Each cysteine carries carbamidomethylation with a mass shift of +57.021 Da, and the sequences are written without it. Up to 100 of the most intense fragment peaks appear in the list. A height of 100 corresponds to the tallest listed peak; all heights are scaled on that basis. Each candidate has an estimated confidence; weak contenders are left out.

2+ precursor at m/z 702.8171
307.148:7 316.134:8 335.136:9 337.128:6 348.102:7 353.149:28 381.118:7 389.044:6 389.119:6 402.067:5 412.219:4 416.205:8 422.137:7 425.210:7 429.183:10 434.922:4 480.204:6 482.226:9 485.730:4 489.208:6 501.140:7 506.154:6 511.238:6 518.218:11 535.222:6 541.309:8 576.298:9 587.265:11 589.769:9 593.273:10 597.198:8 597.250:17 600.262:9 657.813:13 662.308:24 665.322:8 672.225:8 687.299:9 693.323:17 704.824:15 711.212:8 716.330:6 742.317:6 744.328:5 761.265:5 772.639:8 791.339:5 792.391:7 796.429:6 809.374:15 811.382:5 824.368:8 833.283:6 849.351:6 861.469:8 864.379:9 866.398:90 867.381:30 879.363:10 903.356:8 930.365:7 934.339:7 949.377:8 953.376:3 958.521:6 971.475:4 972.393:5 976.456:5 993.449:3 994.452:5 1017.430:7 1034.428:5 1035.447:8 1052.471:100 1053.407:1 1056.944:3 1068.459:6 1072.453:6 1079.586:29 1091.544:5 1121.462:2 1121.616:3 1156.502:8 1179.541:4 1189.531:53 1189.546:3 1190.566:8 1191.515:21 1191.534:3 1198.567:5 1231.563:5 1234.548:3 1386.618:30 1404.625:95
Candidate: SQHWGFCNNVR (0.99)
Calculated mass: 1403.6153 Da
Bonds covered: 6 of 10
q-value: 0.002
Stretches of unproven order: S1-Q2, N8-R11
Peak identities:
ion	m/z
y5	662.31
y6	809.37
y7	866.40
b7	903.36
y8-NH3	1035.45
y8	1052.47
y9	1189.53
precursor	1404.63

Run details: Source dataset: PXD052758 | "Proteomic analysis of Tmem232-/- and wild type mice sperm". Sample source (organism): Mus musculus. Conditions of this sample: material: sperm from caudal epididymis; time: 8 weeks old; multiplexed genotypes: Tmem232 knockout and wild type. Enzyme: trypsin. Spectra from timsTOF Pro. These are deconvoluted peaks, so an ion of higher charge, the precursor included, can appear at its 1+ m/z.